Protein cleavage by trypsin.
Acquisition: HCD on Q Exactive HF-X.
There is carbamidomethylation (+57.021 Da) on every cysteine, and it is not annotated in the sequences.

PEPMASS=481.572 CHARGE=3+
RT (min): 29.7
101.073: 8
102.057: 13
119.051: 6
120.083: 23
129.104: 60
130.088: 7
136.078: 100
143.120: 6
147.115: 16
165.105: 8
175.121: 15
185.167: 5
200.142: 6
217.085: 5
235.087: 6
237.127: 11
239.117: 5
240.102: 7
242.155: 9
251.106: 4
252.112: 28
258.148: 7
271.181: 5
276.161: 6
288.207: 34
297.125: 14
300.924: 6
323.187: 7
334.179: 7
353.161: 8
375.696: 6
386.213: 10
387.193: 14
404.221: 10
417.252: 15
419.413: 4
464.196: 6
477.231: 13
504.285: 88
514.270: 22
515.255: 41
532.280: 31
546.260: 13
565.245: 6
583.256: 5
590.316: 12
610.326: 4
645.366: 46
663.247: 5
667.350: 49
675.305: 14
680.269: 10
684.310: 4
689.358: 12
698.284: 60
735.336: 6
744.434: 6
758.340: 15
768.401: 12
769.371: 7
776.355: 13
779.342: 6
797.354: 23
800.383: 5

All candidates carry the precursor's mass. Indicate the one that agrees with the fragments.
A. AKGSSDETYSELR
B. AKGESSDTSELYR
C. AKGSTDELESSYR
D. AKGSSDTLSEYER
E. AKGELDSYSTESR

A, that is, AKGSSDETYSELR. Matching b and y ions: 11 for A, 7 for B, 2 for C, 3 for D and 2 for E.

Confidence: firm, 99%
Assigned peaks: 102.057: Imm-E | 120.083: b3-H2O^2+ | 136.078: Imm-Y | 175.121: y1 | 200.142: b2 | 271.181: y2-NH3 | 288.207: y2 | 334.179: y5^2+ | 375.696: y6-H2O^2+ | 417.252: y3 | 504.285: y4 | 546.260: b6 | 667.350: y5 | 675.305: b7 | 758.340: b8-H2O | 768.401: y6 | 776.355: b8
Further peaks fit a co-eluting peptide: NHTETDVLQQEK (3+, m/z 481.24): 147.115: y1 | 252.112: b2 | 276.161: y2 | 353.161: b3 | 404.221: y3 | 532.280: y4 | 583.256: b5 | 645.366: y5 | 698.284: b6 | 744.434: y6 | 797.354: b7